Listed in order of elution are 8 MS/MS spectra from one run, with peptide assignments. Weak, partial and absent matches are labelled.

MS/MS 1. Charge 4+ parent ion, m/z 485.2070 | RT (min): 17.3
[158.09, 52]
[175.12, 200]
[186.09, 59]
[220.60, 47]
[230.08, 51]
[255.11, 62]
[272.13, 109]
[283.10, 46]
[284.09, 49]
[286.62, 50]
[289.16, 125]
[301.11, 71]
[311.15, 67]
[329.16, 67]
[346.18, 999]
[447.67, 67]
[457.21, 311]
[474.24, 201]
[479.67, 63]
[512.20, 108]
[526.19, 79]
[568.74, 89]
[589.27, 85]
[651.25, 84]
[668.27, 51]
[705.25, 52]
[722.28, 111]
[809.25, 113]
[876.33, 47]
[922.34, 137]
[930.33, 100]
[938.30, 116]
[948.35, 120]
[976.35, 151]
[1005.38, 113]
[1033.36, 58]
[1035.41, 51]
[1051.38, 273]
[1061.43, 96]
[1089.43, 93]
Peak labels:
- 175.12: y_1 +R
- 289.16: y_2 +N
- 346.18: y_3 +G
- 474.24: y_4 +Q
- 589.27: y_5 +D
- 809.25: b_4
- 938.30: b_5 +E
- 1051.38: b_6 +I
- 526.19: b_6++
- 158.09: y_1-NH3
- 272.13: y_2-NH3
- 329.16: y_3-NH3
- 457.21: y_4-NH3
- 286.62: y_5-NH3++
- 1033.36: b_6-H2O
- 186.09: internal AN
- 230.08: internal ND
- 301.11: internal AND
Leading candidate: EDRC[+305.0682]EIIANDQGNR - good, 85%
PTMs: glutathionylation on C4
Calculated monoisotopic mass: 1936.8003 Da
Intensity explained: 63%
Protein match: Heat shock protein 70 (SMACR_08900, A0A8S8ZGZ7)
Protein positions: 21-34

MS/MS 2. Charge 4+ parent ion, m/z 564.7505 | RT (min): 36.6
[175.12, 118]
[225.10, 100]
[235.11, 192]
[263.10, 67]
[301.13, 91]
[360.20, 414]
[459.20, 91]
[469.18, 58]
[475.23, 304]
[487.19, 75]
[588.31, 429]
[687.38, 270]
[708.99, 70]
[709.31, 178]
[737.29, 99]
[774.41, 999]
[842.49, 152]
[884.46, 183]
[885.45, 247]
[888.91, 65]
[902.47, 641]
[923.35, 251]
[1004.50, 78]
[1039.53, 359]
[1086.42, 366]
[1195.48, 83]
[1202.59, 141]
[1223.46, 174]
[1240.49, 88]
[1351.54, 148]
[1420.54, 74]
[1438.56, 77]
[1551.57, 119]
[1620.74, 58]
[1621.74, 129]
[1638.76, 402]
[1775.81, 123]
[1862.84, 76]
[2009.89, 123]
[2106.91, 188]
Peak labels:
- 175.12: y_1 +R
- 360.20: y_3 +NA
- 475.23: y_4 +D
- 588.31: y_5 +I
- 687.38: y_6 +V
- 774.41: y_7 +S
- 902.47: y_8 +Q
- 1039.53: y_9 +H
- 1202.59: y_10 +Y
- 1638.76: y_14
- 1775.81: y_15 +H
- 1862.84: y_16 +S
- 2009.89: y_17 +F
- 708.99: y_18+++ +N[+0.9840]
- 884.46: y_8-H2O
- 885.45: y_8-NH3
- 1620.74: y_14-H2O
- 2106.91: y_18-H2O
- 225.10: internal SH
- 235.11: internal FS
- 263.10: internal N[+0.9840]F
- 301.13: internal YH
- 487.19: internal N[+0.9840]FSH
Leading candidate: MN[+0.9840]FSHGSYEYHQSVIDNAR - good, 90%
PTMs: deamidation on N2
Calculated monoisotopic mass: 2254.9702 Da
Intensity explained: 72%
Protein match: Pyruvate kinase (SMACR_04927, A0A8S8ZME6)
Protein positions: 63-81

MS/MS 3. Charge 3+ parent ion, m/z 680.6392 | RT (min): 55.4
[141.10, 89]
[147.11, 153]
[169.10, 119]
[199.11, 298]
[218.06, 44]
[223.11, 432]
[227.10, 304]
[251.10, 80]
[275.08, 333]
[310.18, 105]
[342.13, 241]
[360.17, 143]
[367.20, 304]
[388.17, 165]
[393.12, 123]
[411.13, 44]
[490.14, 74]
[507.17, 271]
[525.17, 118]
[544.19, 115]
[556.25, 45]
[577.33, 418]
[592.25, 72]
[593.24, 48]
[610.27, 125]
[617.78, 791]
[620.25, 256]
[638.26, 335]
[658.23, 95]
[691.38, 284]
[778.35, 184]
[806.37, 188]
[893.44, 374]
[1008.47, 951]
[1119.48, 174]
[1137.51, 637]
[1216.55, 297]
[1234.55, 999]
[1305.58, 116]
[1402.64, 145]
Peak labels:
- 147.11: y_1 +K
- 310.18: y_2 +Y
- 367.20: y_3 +G
- 577.33: y_5 +PL
- 691.38: y_6 +N
- 893.44: y_8 +SD
- 1008.47: y_9 +D
- 1137.51: y_10 +E
- 1234.55: y_11 +P
- 617.78: y_11++
- 1402.64: y_13 +PA
- 251.10: b_2 +SY
- 411.13: b_3 +C[+57.0215]
- 525.17: b_5 +GG
- 638.26: b_6 +L
- 1216.55: y_11-H2O
- 393.12: b_3-H2O
- 507.17: b_5-H2O
- 620.25: b_6-H2O
- 223.11: a_2
- 610.27: a_6
- 169.10: internal PA
- 199.11: internal PE-CO
- 218.06: internal C[+57.0215]G
- 227.10: internal PE
- 275.08: internal C[+57.0215]GG
- 342.13: internal PED
- 388.17: internal C[+57.0215]GGL
- 544.19: internal PEDSD
- 658.23: internal PEDSDN
Leading candidate: SYC[+57.0215]GGLPAPEDSDNPLGYK - firm, 99%
PTMs: carbamidomethylation on C3
Calculated monoisotopic mass: 2038.8942 Da
Intensity explained: 89%
Protein match: Saccharopine dehydrogenase [NADP(+), L-glutamate-forming] (SMACR_02595, A0A8S9A061)
Protein positions: 146-164
Cleavage: one end was not made by the enzyme

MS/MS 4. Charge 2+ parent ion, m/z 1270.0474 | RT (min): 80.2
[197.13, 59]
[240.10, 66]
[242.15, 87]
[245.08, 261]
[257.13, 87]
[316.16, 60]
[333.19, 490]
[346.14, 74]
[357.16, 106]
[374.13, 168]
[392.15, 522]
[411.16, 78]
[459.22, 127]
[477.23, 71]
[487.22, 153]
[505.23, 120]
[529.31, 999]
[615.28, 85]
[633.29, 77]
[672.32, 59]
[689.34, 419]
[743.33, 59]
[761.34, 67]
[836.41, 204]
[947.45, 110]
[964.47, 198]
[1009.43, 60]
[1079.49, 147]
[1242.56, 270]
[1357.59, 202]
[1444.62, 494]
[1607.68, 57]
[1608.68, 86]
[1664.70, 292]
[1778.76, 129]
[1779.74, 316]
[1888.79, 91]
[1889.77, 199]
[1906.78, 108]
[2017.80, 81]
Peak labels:
- 333.19: y_2 +WK
- 529.31: y_4 +PV
- 689.34: y_5 +C[+57.0215]
- 836.41: y_6 +F
- 964.47: y_7 +Q
- 1079.49: y_8 +D
- 1242.56: y_9 +Y
- 1357.59: y_10 +D
- 1444.62: y_11 +S
- 1607.68: y_12 +Y
- 1664.70: y_13 +G
- 1778.76: y_14 +N
- 245.08: b_2 +ED
- 392.15: b_3 +F
- 505.23: b_4 +L
- 633.29: b_5 +Q
- 761.34: b_6 +Q
- 316.16: y_2-NH3
- 672.32: y_5-NH3
- 947.45: y_7-NH3
- 1888.79: y_15-H2O
- 1889.77: y_15-NH3
- 1009.43: y_16-NH3++
- 374.13: b_3-H2O
- 487.22: b_4-H2O
- 615.28: b_5-H2O
- 743.33: b_6-H2O
- 477.23: a_4
- 197.13: internal PV
- 242.15: internal LQ
- 257.13: internal QQ
- 357.16: internal C[+57.0215]PV
- 1608.68: y_12 isotope
Leading candidate: EDFLQQNGYSDYDQFC[+57.0215]PVWK - fair, 75%

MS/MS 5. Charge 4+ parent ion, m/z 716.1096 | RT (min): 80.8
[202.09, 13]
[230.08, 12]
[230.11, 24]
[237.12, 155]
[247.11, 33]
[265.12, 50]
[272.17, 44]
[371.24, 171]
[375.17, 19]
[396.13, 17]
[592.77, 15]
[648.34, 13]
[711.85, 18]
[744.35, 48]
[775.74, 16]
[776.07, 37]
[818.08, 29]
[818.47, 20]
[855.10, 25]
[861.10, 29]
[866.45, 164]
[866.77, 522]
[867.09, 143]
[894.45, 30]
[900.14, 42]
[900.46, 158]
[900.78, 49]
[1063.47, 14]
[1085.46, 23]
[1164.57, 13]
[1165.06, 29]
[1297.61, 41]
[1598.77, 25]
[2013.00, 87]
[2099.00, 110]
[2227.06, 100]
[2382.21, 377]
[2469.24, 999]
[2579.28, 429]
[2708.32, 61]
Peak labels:
- 272.17: y_2 +PR
- 371.24: y_3 +V
- 744.35: y_7
- 1085.46: y_10 +GFD[+21.9819]
- 592.77: y_11++ +V
- 1297.61: y_12 +I
- 1598.77: y_15 +STL
- 2013.00: y_19
- 775.74: y_22+++ +GVR
- 2382.21: y_23 +G
- 2469.24: y_24 +S
- 265.12: b_2 +YT
- 2579.28: y_25-H2O
- 247.11: b_2-H2O
- 375.17: b_3-H2O
- 237.12: a_2
- 711.85: parent-NH3++++
- 230.11: internal TQ
- 776.07: y_22+++ isotope
Leading candidate: YTQSGGVRPFGISTLIVGFDNGSDVPR with a sodium ion in place of a proton (+21.982 Da); the site is not settled - tentative, 40%

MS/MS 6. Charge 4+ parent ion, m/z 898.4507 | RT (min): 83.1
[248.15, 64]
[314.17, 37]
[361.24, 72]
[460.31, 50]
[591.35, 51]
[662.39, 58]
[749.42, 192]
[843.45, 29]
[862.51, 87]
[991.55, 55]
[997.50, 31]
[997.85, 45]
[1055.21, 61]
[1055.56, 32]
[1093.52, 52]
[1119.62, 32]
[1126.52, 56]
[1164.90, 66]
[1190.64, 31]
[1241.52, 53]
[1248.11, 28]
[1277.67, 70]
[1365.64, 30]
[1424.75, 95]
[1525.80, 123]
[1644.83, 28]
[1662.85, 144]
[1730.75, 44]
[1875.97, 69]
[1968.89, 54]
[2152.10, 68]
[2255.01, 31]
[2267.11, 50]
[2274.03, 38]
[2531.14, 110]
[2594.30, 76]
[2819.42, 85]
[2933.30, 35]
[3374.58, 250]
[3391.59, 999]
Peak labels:
- 361.24: y_3 +LTK
- 460.31: y_4 +V
- 591.35: y_5 +M
- 662.39: y_6 +A
- 749.42: y_7 +S
- 862.51: y_8 +I
- 991.55: y_9 +E
- 1119.62: y_10 +Q
- 1190.64: y_11 +A
- 1277.67: y_12 +S
- 1424.75: y_13 +F
- 1525.80: y_14 +T
- 1662.85: y_15 +H
- 1875.97: y_18 +GGV
- 2152.10: y_20 +YL
- 2267.11: y_21 +D
- 1248.11: y_23++ +EV
- 2594.30: y_24 +V
- 2819.42: y_26 +PK
- 997.50: y_28+++ +GN
- 314.17: b_3 +VVD
- 1644.83: y_15-H2O
- 3374.58: y_32-H2O
Leading candidate: VVDDGN[+0.9840]GNPKVEVDYLGGVHTFSAQEISAMVLTK - tentative, 50% / VVDDGNGNPKVEVDYLGGVHTFSAQEISAMVLTK selected as M+1 - speculative, 30% / VVDDGNGN[+0.9840]PKVEVDYLGGVHTFSAQEISAMVLTK - speculative, 10%
Protein match: non-chaperonin molecular chaperone ATPase (SMACR_04972, A0A8S8ZGD3)
Protein positions: 164-197

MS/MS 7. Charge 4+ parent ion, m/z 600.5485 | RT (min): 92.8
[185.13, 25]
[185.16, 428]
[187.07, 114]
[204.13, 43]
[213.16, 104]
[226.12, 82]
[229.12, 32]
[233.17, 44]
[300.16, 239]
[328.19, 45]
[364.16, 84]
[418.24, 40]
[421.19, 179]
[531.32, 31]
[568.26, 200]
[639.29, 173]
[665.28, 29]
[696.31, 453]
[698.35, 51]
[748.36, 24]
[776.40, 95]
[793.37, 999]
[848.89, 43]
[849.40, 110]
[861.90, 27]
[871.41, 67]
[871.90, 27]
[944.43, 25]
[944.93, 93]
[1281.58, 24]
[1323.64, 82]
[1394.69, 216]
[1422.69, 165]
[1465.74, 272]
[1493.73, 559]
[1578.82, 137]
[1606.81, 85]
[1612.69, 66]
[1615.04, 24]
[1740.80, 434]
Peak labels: none
Leading candidate: no reliable match

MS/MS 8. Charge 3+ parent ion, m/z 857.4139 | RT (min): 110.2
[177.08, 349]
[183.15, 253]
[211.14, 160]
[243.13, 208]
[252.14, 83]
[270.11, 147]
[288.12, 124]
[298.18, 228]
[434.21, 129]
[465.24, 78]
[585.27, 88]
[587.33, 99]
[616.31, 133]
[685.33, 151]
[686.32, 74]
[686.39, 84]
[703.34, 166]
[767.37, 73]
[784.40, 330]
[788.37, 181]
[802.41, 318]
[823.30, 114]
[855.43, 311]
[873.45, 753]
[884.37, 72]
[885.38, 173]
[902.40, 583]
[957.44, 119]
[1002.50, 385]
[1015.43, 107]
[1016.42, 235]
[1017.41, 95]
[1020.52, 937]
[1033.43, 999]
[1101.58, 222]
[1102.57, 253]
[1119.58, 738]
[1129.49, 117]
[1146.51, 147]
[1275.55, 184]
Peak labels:
- 434.21: b_4
- 703.34: b_7 +PAT
- 802.41: b_8 +V
- 873.45: b_9 +A
- 1020.52: b_10 +F
- 1119.58: b_11 +V
- 288.12: y_3-H2O
- 585.27: b_6-NH3
- 685.33: b_7-H2O
- 686.32: b_7-NH3
- 784.40: b_8-H2O
- 855.43: b_9-H2O
- 1002.50: b_10-H2O
- 1101.58: b_11-H2O
- 183.15: internal PI-CO
- 211.14: internal PI
- 243.13: internal LE
- 298.18: internal PIS
- 616.31: internal PISGFN
Leading candidate: VGYNPATVAFVPISGFNGDNMLEAS - good, 90%
PTMs: none
Calculated monoisotopic mass: 2569.2159 Da
Intensity explained: 57%
Protein match: Elongation factor 1-alpha (TEF, Q09069)
Protein positions: 180-204
Cleavage: one end was not made by the enzyme

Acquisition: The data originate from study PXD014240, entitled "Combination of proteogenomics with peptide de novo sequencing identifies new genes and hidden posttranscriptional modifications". organism=Sordaria macrospora. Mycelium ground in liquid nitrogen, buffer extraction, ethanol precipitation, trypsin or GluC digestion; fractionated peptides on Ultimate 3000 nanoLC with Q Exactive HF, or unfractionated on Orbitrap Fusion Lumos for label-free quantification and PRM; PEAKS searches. Protease for the digest: trypsin.